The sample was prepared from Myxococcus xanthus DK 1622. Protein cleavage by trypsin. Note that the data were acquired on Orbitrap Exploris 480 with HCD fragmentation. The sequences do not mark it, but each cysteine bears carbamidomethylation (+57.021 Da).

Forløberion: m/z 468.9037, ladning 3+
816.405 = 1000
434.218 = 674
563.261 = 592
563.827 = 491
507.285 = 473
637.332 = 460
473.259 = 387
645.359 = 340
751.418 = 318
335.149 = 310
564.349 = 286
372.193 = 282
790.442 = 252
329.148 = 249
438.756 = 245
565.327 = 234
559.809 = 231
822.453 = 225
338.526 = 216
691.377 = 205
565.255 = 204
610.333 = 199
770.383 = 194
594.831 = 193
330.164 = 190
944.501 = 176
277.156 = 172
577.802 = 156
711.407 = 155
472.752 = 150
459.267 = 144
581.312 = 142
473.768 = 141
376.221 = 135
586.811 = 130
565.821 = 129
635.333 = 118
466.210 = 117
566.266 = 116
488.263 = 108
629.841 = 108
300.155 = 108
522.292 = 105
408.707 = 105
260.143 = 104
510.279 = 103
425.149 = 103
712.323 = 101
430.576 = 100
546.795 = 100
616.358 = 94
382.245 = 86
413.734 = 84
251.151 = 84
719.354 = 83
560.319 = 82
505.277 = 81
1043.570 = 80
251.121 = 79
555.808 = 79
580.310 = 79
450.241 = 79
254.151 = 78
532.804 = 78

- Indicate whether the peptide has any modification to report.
  No, none.

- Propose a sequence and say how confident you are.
  - MTEVKPGVPHFY: secure, 99%

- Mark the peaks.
  - internal-PGV, 254.151
- y2, 329.148
- internal-TEV, 330.164
- b7²⁺, 372.193
- internal-VKPG, 382.245
- y7²⁺, 408.707
- y3, 466.210
- y8²⁺, 472.752
- internal-PGVPH, 488.263
- y9²⁺, 522.292
- y4, 563.261
- y10-H2O²⁺, 577.802
- y10²⁺, 586.811
- internal-PGVPHF, 635.333
- y11²⁺, 637.332
- y6, 719.354
- y7, 816.405
- y8, 944.501
- y9, 1043.570

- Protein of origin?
  Acetyltransferase component of pyruvate dehydrogenase complex (pdhC, Q1D8Y6), residues 321 to 332.

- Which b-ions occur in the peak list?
  b7.

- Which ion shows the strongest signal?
  The signal at m/z 816.405 is annotated y7: the last 7 residues (PGVPHFY), charge 1+.

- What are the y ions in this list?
  y2, y3, y4, y6, y7, y8, y9, y10 and y11.